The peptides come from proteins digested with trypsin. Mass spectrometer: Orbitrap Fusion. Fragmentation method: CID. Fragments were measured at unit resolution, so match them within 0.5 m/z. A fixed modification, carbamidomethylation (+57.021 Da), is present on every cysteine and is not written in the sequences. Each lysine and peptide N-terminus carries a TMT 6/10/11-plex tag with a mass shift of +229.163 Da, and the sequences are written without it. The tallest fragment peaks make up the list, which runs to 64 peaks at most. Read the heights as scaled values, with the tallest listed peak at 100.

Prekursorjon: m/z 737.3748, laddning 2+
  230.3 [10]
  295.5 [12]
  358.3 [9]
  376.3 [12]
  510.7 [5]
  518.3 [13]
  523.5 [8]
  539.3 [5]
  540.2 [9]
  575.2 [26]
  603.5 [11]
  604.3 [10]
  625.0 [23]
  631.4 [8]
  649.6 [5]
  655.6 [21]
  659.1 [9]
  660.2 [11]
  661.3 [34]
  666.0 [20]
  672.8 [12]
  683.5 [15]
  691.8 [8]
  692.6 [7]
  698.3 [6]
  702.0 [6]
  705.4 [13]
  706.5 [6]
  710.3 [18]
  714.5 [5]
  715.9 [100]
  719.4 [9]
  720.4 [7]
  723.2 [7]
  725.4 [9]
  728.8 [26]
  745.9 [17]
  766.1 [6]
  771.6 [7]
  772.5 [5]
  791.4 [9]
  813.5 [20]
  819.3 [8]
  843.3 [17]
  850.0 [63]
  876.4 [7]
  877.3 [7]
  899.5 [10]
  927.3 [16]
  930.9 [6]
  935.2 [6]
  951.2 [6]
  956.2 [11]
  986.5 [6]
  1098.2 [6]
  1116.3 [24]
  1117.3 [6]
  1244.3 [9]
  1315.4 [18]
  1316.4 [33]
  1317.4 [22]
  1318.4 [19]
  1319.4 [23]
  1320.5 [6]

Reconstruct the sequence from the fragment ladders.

Precursor at m/z 737.3748 and 2+, hence neutral mass 1472.735 Da.

The y series is read from the C-terminus and starts from water plus a proton (19.018):
y1 376.3: +357.3 = K(+229.16)
y2 523.5: +147.2 = F
y3 683.5: +160.0 = C(+57.02)
y4 843.3: +159.8 = C(+57.02)
Last y ion to whole peptide (MH+): 630.4 = a gap, left open

The b ladder begins at 1.007 (a proton) and is read from the N-terminus:
b2 518.3: +517.3 = a gap (could be C(+57.02) + Q, after taking off the terminal +229.16, in either order)
b3 631.4: +113.1 = L/I
b4 791.4: +160.0 = C(+57.02)
b5 951.2: +159.8 = C(+57.02)
Delta mass, final b ion to full peptide (MH+ minus water): 504.5 = a gap (could be F + K(+229.16), or K(+229.16) + M(+15.99), in either order)

These steps get as far as {517.3}LCCFK, leaving the gaps open. Each L may be isoleucine.

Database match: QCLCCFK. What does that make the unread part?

(+229.16)-QC(+57.02) weighs 517.252, for the gap of 517.3.
The peptide's calculated mass is 1472.734 Da.

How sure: high, 99%
Peak assignments:
m/z 358.3: b1 or y1-H2O
m/z 376.3: y1
m/z 518.3: b2
m/z 523.5: y2
m/z 603.5: a3
m/z 631.4: b3
m/z 683.5: y3
m/z 791.4: b4
m/z 843.3: y4
m/z 951.2: b5